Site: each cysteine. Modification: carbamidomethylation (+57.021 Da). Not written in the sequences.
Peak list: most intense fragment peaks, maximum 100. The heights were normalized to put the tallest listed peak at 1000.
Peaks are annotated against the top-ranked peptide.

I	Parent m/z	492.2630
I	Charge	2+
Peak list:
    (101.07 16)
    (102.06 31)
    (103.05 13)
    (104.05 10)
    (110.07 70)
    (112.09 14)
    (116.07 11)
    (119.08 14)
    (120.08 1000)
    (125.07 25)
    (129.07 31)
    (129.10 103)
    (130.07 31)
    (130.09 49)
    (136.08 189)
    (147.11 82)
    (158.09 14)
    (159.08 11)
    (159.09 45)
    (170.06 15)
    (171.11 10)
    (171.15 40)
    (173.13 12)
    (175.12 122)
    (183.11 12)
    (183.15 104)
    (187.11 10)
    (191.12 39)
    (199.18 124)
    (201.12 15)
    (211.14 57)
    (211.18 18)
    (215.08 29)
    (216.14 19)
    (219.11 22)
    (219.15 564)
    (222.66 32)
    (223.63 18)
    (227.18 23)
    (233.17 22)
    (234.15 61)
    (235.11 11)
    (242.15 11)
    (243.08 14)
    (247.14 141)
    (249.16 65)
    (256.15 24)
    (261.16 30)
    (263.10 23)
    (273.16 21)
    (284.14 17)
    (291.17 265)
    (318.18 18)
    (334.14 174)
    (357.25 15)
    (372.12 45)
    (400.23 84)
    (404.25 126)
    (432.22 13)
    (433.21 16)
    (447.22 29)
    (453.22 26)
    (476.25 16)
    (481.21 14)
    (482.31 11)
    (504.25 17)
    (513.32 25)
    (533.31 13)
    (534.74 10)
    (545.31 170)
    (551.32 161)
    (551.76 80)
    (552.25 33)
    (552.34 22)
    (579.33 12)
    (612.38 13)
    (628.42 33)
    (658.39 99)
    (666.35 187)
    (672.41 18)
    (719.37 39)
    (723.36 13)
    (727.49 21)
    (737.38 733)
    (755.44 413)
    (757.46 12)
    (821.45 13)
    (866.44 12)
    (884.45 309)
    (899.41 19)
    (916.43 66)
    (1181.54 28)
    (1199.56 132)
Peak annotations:
147.11: y1 +K
234.15: y2 +S
291.17: y3 +G
404.25: y4 +L
551.32: y5 +F
666.35: y6 +D
737.38: y7 +A
884.45: y8 +F
247.14: b2 +VF
318.18: b3 +A
433.21: b4 +D
129.10: y1-18
130.09: y1-17
216.14: y2-18
273.16: y3-18
533.31: y5-18
719.37: y7-18
866.44: y8-18
219.15: a2
171.11: int LG
191.12: int FA-28
219.11: int FA
233.17: int FL-28
235.11: int DF-28
261.16: int FL
263.10: int DF
334.14: int FAD
447.22: int ADFL
481.21: int FADF
120.08: Imm-F
Call: VFADFLGSK - confident
PTMs: none
Formula: C47H70N10O13
Matched intensity: 61%
From protein: Hydroxymethylglutaryl-CoA synthase (Tb08.11J15.640, Q57YL2)
Organism: Trypanosoma brucei
Stretches of unproven order: none

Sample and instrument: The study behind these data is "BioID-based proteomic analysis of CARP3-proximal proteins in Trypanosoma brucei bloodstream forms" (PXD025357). The analysed material came from Trypanosoma brucei. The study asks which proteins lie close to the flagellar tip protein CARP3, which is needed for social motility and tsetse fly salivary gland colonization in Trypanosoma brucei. Recorded for this sample: material: cells; time: bloodstream form. Protein cleavage by trypsin. The instrument was Q Exactive. The peak lists were processed by MaxQuant, which moves fragments of known charge to their 1+ m/z.